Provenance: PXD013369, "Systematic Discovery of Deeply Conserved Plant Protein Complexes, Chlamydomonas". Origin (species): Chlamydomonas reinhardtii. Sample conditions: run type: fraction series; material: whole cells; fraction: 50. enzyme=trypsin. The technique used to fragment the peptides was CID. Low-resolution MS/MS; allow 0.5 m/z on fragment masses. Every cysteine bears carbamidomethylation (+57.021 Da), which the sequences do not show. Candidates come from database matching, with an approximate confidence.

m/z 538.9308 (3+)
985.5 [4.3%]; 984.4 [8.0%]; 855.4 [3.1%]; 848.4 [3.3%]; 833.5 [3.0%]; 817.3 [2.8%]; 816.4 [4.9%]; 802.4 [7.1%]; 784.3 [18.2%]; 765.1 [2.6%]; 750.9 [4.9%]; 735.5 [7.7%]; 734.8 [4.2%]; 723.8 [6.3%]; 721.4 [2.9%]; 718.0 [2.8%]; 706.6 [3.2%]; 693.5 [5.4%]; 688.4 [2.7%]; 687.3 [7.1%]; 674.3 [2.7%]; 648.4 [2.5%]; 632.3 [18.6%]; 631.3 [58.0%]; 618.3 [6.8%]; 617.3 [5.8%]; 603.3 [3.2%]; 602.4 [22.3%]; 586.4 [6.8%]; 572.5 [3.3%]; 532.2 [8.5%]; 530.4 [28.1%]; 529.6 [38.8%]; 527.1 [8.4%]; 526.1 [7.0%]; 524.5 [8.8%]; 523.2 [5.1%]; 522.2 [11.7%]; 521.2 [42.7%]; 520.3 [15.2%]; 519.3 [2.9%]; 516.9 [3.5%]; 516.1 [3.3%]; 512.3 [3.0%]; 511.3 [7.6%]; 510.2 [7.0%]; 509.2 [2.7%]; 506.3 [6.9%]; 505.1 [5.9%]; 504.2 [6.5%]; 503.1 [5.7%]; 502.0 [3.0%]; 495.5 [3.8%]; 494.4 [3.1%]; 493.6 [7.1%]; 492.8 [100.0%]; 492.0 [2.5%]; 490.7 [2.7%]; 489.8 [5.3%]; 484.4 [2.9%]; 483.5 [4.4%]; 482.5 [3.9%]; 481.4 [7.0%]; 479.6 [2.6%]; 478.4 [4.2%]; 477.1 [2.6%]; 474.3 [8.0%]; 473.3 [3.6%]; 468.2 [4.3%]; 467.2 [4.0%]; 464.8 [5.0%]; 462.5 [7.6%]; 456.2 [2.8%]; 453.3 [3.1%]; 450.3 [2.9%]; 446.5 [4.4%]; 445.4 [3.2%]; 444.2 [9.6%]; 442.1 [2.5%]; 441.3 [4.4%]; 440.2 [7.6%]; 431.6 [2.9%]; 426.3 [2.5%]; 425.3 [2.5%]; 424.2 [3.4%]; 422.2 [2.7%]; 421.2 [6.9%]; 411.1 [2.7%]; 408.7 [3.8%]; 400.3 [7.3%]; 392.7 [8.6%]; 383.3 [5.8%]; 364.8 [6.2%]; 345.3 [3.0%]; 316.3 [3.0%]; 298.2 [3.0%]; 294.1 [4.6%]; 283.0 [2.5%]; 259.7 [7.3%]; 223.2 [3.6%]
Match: HDAPPLPAEDQPEAK (prob. 98%)
Modifications: none
Calculated mass: 1613.7686 Da
Backbone bonds with an ion: 5 of 14
Protein match: Splicing factor 3A subunit 1 (CHLRE_06g307450v5, A0A2K3DRF1)
Species: Chlamydomonas reinhardtii
Precursor neutral mass: 1613.771 Da
Residues the ladder does not order: H1-P4, P5-L6, P7-A8, D10-Q11, P12-K15
Interpreted peaks:
492.8,y9(2+)
631.3,b6
632.3,b6 isotope
444.2,y4
984.4,y9
687.3,y6
421.2,b4
816.4,y7
985.5,y9 isotope
445.4,y4 isotope
817.3,y7 isotope
422.2,b4 isotope
688.4,y6 isotope